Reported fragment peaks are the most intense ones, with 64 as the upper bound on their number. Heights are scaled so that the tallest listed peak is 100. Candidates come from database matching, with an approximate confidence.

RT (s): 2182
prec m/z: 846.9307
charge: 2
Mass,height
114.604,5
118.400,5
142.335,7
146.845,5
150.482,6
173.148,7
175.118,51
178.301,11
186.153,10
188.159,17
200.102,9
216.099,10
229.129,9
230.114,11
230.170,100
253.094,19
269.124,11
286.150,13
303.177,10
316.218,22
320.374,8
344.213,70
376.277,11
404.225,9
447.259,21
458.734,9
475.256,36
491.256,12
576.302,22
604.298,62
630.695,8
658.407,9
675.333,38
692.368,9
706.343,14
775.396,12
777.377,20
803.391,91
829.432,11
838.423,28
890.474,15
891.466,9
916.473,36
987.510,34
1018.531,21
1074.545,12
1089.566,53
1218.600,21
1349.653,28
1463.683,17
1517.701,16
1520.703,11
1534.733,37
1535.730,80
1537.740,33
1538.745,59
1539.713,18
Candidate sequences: {"[+229.1629]-NMEAQLASQSTQR": 0.99}
Backbone bonds with an ion: 12 of 12
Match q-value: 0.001
Protein's organism: Mus musculus
Assignments: y_1 at 175.12, internal AQ at 200.10, internal SQ at 216.10, internal TQ at 230.11, whole tag at 230.17, y_2-NH3 at 286.15, y_2 at 303.18, a_1 at 316.22, b_1 at 344.21, y_3 at 404.23, a_2 at 447.26, b_2 at 475.26, y_4 at 491.26, a_3 at 576.30, b_3 at 604.30, b_4 at 675.33, y_6 at 706.34, a_5 at 775.40, y_7 at 777.38, b_5 at 803.39, precursor-NH3++ at 838.42, y_8 at 890.47, b_6 at 916.47, b_7 at 987.51, y_9 at 1018.53, b_8 at 1074.55, y_10 at 1089.57, y_11 at 1218.60, y_12 at 1349.65

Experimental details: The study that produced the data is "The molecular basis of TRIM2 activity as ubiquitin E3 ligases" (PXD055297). Organisms in this study: Homo sapiens and Mus musculus. Recorded for this sample: method: TMT isobaric labelling, high pH reversed-phase fractionation, nanoLC-MS/MS DDA; fraction: fraction 7. Proteins were digested with trypsin. Note that fragmentation was by HCD.